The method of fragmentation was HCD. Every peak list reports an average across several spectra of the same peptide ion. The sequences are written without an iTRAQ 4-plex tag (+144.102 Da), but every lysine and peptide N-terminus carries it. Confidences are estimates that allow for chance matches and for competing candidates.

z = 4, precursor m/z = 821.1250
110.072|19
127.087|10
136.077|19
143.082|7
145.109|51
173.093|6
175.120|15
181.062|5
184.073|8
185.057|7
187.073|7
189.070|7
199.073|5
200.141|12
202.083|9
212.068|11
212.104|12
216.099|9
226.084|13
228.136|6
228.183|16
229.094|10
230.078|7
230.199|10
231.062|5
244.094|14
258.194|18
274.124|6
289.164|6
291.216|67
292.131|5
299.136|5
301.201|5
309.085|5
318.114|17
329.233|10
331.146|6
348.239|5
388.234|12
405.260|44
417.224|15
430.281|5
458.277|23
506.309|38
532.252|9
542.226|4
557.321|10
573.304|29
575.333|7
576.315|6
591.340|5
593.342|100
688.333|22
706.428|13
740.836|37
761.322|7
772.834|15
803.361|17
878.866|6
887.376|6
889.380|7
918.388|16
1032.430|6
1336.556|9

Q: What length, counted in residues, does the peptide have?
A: The peptide is 26 residues long.

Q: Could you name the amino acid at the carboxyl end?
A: Lysine, written K.

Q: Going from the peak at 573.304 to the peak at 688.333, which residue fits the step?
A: The gap is 115.029, which matches aspartate (D), residue mass 115.027.

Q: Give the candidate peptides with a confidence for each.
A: LAEDDDDNNNNNERFPNSNENISTNK [99%]

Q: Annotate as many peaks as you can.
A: 291.22 y1, 405.26 y2, 506.31 y3, 593.34 y4, 706.43 y5, 258.19 b1, 329.23 b2, 458.28 b3, 573.30 b4, 688.33 b5, 803.36 b6, 918.39 b7, 1032.43 b8, 887.38 b14++, 388.23 y2-NH3, 575.33 y4-H2O, 576.32 y4-NH3, 878.87 b14-NH3++, 230.20 a1, 430.28 a3, 184.07 NS-H2O internal, 200.14 NI-CO internal, 202.08 NS internal, 212.10 PN internal, 216.10 TN internal, 226.08 NE-H2O internal, 228.14 NI internal, 229.09 NN internal, 230.08 DN internal, 231.06 DD internal, 244.09 NE internal, 299.14 PNS internal, 542.23 PNSNE internal, 145.11 cleaved tag

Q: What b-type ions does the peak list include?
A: b1, b2, b3, b4, b5, b6, b7, b8 and b14.

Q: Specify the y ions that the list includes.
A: y1, y2, y3, y4 and y5.

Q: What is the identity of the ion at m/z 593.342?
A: The signal at m/z 593.342 is annotated y4: the last 4 residues (STNK), charge 1+.